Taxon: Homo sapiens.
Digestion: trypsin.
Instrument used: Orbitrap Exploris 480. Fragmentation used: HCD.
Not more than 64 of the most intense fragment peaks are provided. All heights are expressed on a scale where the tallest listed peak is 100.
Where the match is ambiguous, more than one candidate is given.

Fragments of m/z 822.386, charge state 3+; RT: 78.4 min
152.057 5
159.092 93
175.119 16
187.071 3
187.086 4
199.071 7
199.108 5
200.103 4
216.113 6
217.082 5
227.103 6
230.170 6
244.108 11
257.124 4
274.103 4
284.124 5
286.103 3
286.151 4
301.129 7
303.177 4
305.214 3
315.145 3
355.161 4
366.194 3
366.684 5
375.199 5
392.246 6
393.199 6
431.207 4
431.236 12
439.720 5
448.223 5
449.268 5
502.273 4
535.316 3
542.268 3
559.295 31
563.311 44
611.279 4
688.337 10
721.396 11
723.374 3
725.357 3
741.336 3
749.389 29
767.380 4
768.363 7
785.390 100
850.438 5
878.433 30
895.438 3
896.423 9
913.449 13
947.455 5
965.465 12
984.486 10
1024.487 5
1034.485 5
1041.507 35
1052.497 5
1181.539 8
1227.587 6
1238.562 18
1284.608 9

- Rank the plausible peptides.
  [TMTpro]-SGNWESSEGWGAQPEGAGAQR [almost certain]

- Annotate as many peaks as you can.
  y8 = 785.390, Imm-W = 159.092, b3 = 563.311, y11 = 1041.507, y6 = 559.295, b5 = 878.433, b4 = 749.389, b9 = 1238.562, y1 = 175.119, y9 = 913.449, y4 = 431.236, b6 = 965.465, a4 = 721.396, int. GW = 244.108, y10 = 984.486, y7 = 688.337, y9-NH3 = 896.423, y13 = 1284.608, b8 = 1181.539, y8-NH3 = 768.363, int. NW = 301.129, int. ES-H2O = 199.071, int. PE = 227.103, int. GW-CO = 216.113, y8^2 = 393.199, b1 = 392.246, y12 = 1227.587, b7 = 1052.497, int. PEG = 284.124, b7-H2O = 1034.485, int. ES = 217.082, y9-H2O^2 = 448.223, int. PE-CO = 199.108, y11-NH3 = 1024.487, a5 = 850.438, b6-H2O = 947.455, b2 = 449.268, int. GAQ = 257.124, y5 = 502.273, int. QPE = 355.161, y2-NH3 = 286.151, y2 = 303.177, int. SEG = 274.103, y8-H2O = 767.380, int. AQ = 200.103, a3 = 535.316, y9-H2O = 895.438, int. EG = 187.071, cleaved tag = 305.214, y6-NH3 = 542.268, int. WGA = 315.145

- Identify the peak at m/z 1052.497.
  The signal at m/z 1052.497 corresponds to b7, namely the first 7 residues (SGNWESS), charge 1+.